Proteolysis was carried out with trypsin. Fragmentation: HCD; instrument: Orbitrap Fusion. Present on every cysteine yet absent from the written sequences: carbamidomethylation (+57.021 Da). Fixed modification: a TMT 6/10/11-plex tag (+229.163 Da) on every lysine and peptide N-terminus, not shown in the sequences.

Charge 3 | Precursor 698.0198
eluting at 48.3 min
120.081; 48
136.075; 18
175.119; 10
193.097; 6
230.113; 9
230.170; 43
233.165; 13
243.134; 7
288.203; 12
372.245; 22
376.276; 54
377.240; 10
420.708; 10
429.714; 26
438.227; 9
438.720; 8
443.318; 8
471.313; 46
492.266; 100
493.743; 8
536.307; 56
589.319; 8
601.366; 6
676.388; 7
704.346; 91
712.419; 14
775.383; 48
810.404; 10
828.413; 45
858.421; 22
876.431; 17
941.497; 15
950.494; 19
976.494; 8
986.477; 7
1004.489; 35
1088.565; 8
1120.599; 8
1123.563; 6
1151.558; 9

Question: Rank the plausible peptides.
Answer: FDPDATQFIEYCK - high

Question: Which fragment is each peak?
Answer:
120.081,imm(F)
136.075,imm(Y)
230.113,int. TQ
230.170,whole tag
243.134,int. IE
376.276,y1
377.240,b1
492.266,b2
536.307,y2
589.319,b3
704.346,b4
775.383,b5
810.404,y4-H2O
828.413,y4
876.431,b6
941.497,y5
976.494,a7
986.477,b7-H2O
1004.489,b7
1088.565,y6
1123.563,a8
1151.558,b8

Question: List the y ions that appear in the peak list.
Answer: y1, y2, y4, y5 and y6.

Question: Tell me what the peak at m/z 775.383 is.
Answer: m/z 775.383 is labelled b5, which refers to the first 5 residues (FDPDA), charge 1+.

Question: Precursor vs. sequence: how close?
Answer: By calculation the m/z is 698.0202, which means an error of -0.6 ppm.

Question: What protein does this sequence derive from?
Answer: Sodium channel protein type 8 subunit alpha (Scn8a, O88420), residues 1793 to 1805; it is shared, with other genes numbering 2.